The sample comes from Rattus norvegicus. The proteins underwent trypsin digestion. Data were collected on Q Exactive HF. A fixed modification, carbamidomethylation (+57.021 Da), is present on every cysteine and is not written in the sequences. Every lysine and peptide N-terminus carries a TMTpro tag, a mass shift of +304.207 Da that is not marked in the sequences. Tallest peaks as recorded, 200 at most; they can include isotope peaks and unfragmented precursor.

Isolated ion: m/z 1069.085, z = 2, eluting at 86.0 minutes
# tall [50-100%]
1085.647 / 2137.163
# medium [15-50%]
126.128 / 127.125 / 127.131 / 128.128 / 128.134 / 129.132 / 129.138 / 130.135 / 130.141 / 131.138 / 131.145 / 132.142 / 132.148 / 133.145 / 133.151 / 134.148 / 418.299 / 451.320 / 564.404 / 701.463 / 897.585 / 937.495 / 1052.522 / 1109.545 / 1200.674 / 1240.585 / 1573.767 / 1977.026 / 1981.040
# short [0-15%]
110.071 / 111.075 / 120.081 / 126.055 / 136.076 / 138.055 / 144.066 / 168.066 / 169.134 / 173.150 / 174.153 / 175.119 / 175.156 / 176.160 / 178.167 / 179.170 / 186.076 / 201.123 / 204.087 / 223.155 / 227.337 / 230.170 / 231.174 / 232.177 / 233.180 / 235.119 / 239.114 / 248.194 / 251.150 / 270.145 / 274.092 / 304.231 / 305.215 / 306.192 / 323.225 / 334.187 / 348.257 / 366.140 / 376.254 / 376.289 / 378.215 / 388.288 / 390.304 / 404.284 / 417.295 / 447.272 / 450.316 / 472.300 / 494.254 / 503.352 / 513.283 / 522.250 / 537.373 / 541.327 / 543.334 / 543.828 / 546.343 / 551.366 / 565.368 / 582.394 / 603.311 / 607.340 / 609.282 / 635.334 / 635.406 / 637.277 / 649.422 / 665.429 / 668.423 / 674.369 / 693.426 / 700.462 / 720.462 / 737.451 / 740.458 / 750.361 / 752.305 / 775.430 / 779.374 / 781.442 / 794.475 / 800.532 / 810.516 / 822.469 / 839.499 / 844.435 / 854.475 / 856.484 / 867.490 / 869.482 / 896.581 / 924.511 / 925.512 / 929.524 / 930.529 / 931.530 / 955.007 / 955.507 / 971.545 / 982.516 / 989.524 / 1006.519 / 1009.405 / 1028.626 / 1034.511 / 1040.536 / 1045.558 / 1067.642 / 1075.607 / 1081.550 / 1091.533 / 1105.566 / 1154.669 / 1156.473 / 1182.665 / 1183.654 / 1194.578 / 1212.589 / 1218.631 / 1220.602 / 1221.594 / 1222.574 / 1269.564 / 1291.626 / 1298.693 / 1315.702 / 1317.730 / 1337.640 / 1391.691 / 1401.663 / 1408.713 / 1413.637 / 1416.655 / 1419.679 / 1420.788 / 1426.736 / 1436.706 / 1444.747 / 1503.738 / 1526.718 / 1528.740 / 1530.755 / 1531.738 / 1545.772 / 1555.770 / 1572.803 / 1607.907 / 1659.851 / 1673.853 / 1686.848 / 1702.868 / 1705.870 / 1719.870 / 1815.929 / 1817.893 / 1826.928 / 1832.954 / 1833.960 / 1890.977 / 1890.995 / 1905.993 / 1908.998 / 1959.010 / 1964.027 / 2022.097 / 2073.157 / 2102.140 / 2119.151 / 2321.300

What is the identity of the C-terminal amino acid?
K = lysine.

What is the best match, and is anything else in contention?
- LFQEDN(deam)GMPVHLK [0.99]

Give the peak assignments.
451.320 (y1 +K), 564.404 (y2 +L), 701.463 (y3 +H), 800.532 (y4 +V), 897.585 (y5 +P), 1028.626 (y6 +M), 1085.647 (y7 +G), 1200.674 (y8 +N(deam)), 1315.702 (y9 +D), 1444.747 (y10 +E), 1572.803 (y11 +Q), 1719.870 (y12 +F), 418.299 (b1 +L), 565.368 (b2 +F), 693.426 (b3 +Q), 822.469 (b4 +E), 937.495 (b5 +D), 1052.522 (b6 +N(deam)), 1109.545 (b7 +G), 1240.585 (b8 +M), 1337.640 (b9 +P), 1436.706 (b10 +V), 1573.767 (b11 +H), 1686.848 (b12 +L), 1183.654 (y8-NH3), 1426.736 (y10-H2O), 1034.511 (b6-H2O), 1091.533 (b7-H2O), 1222.574 (b8-H2O), 1419.679 (b10-NH3), 390.304 (a1), 537.373 (a2), 665.429 (a3), 794.475 (a4), 1081.550 (a7), 1212.589 (a8), 1408.713 (a10), 1545.772 (a11), 2137.163 (parent), 223.155 (HL-CO internal), 251.150 (HL internal), 334.187 (PVH internal), 447.272 (PVHL internal), 110.071 (Imm-H), 120.081 (Imm-F), 305.215 (cleaved tag), 126.128 (tag reporter), 127.125 (tag reporter), 127.131 (tag reporter), 128.128 (tag reporter), 128.134 (tag reporter), 129.132 (tag reporter), 129.138 (tag reporter), 130.135 (tag reporter), 130.141 (tag reporter), 131.138 (tag reporter), 131.145 (tag reporter), 132.142 (tag reporter), 132.148 (tag reporter), 133.145 (tag reporter), 133.151 (tag reporter), 134.148 (tag reporter), 111.075 (Imm-H 13C)

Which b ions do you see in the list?
b1, b2, b3, b4, b5, b6, b7, b8, b9, b10, b11 and b12.